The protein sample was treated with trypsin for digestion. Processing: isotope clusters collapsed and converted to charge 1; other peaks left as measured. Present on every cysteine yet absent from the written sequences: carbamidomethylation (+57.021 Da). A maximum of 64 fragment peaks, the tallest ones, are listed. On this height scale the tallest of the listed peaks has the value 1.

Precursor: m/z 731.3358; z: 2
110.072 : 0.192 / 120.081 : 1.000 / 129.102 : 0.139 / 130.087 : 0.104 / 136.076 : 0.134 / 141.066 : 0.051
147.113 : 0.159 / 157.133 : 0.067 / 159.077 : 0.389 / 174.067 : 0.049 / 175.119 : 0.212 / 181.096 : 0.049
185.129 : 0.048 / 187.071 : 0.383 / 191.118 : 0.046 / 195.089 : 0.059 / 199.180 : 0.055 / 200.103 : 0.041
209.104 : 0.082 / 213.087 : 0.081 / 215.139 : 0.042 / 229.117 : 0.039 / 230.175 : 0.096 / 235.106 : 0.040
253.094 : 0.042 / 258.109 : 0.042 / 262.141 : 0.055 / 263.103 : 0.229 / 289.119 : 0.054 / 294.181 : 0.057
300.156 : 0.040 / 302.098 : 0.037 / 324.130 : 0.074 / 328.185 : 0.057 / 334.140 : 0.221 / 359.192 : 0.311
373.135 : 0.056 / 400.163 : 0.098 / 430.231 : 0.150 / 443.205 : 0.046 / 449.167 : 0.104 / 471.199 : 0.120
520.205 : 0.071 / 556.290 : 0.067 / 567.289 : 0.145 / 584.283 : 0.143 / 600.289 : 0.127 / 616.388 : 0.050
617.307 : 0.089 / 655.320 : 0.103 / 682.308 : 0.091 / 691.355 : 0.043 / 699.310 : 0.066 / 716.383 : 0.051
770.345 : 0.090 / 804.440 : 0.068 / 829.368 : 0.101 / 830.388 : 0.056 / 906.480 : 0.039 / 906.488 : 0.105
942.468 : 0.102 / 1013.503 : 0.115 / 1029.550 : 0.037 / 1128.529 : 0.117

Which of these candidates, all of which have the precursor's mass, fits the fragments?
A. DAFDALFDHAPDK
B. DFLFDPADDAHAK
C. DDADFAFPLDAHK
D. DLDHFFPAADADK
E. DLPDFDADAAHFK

A
Looking at matched b and y ions, we get 12 for A, 3 for B, 2 for C, 3 for D and 3 for E.

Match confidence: confident
Labelled peaks: 110.072 = immonium H; 120.081 = immonium F; 129.102 = y1-H2O; 130.087 = y1-NH3; 147.113 = y1; 157.133 = int AL-CO; 159.077 = a2; 185.129 = int AL; 187.071 = b2; 209.104 = int HA; 213.087 = int PD; 235.106 = int FD-CO; 253.094 = int DH; 262.141 = y2; 263.103 = int FD; 300.156 = int DAL; 324.130 = int DHA; 334.140 = b3; 359.192 = y3; 400.163 = int FDH; 430.231 = y4; 449.167 = b4; 471.199 = int FDHA; 520.205 = b5; 567.289 = y5; 942.468 = y8; 1013.503 = y9; 1128.529 = y10